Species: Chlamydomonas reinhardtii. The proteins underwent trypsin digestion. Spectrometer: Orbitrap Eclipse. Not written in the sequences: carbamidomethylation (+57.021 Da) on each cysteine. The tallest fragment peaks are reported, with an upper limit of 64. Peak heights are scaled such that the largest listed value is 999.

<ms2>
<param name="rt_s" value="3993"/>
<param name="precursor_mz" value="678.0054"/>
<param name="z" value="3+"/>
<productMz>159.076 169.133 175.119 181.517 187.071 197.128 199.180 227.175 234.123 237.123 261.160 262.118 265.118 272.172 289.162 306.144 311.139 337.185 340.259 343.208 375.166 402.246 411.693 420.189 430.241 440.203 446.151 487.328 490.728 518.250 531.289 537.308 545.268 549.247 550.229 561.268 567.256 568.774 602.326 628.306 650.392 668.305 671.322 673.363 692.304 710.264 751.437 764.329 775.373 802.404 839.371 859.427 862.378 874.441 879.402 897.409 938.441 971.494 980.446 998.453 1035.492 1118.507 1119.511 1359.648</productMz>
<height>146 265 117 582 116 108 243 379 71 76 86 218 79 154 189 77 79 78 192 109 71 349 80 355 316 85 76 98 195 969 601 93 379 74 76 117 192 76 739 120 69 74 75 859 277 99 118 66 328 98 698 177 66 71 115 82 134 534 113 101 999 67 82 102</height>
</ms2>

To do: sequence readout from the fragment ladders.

The uncharged mass of the precursor at m/z 678.0054 (3+) is 2030.994 Da.

The y-ion series, read from the C-terminus, with a start of 19.018 (water plus a proton):
y1 175.119: +156.101 = R
y2 289.162: +114.043 = N
y3 402.246: +113.084 = L/I
y4 531.289: +129.043 = E
y5 602.326: +71.037 = A
y6 673.363: +71.037 = A
y7 802.404: +129.041 = E
y8 859.427: +57.023 = G
y? 1118.507: +259.080 = a gap (could be C(+57.02) + V, or M + Q, in either order)
From: last y ion; to: whole peptide (MH+); difference: 913.49 = unidentified residues

Reading from the N-terminal end, the b series starts at a proton (1.007):
b2 227.175: +226.168 = tentatively L/I + L/I
b3 340.259: +113.084 = L/I
b4 487.328: +147.069 = F
b5 650.392: +163.064 = Y
b6 751.437: +101.045 = T
b? 1359.648: +608.211 = unidentified residues

b 751.437 plus y 1118.507 differs from the neutral mass plus two protons by 163.06 = Y

Reading, N- to C-terminus: [226.168 Da]LFYTY[259.080 Da]GEAAELNR (unresolved stretches are given as masses). Any L could be I.

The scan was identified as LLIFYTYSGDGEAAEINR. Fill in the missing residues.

226.168 Da is LL, whose residues add up to 226.168.
259.080 Da is SGD, whose residues add up to 259.080.
Peptide mass: 2030.995 Da (calculated).

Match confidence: confident, 99%
Interpreted peaks: 673.363 [y(6)+]; 602.326 [y(5)+]; 531.289 [y(4)+]; 227.175 [b(2)+]; 402.246 [y(3)+]; 199.180 [a(2)+]; 340.259 [b(3)+]; 289.162 [y(2)+]; 859.427 [y(8)+]; 751.437 [b(6)+]; 175.119 [y(1)+]; 1359.648 [b(12)+]; 487.328 [b(4)+]; 802.404 [y(7)+]; 537.308 [internal-LIFY]; 1119.511 [y(11)+ iso1]; 337.185 [y(6)++]; 650.392 [b(5)+]; 1118.507 [y(11)+]